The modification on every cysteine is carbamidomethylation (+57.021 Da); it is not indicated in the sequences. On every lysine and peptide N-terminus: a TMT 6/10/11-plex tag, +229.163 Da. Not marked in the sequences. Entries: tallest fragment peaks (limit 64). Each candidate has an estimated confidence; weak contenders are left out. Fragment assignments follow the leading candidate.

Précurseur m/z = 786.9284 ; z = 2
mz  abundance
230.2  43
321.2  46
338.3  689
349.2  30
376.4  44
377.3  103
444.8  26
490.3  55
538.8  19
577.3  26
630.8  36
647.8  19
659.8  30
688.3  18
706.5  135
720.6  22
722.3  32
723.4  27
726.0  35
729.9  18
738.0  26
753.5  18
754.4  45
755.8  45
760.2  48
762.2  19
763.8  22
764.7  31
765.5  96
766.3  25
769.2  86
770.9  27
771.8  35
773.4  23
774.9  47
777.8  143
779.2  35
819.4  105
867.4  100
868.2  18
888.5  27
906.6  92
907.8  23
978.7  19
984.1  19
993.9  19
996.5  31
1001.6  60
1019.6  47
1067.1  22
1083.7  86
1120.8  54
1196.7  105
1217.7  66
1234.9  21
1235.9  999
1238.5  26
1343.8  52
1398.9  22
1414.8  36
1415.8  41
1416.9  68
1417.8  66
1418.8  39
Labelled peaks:
  338.3 y2 +YR
  754.4 y6
  867.4 y7 +L
  996.5 y8 +E
  1083.7 y9 +S
  1196.7 y10 +I
  377.3 b1 +F
  490.3 b2 +I
  577.3 b3 +S
  706.5 b4 +E
  819.4 b5 +L
  906.6 b6 +S
  1019.6 b7 +L
  1120.8 b8 +T
  1235.9 b9 +D
  1398.9 b10 +Y
  321.2 y2-NH3
  888.5 b6-H2O
  1001.6 b7-H2O
  1217.7 b9-H2O
  349.2 a1
  777.8 precursor-H2O^2
Call: FISELSLTDYR 0.99
Modifications: only the fixed ones
Monoisotopic mass: 1571.8398 Da
Error: +1.5 ppm
Bond coverage: 10 of 10
Precursor neutral mass: 1571.842 Da

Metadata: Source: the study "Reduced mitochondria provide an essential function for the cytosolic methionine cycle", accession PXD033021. Derived from Paratrimastix pyriformis. Sample details: material: cells; tmt channels: differential centrifugation subcellular fractions (LOPIT). Protein cleavage by trypsin. Run on Orbitrap Fusion, fragmented with CID. Fragment tolerance: 0.5 m/z.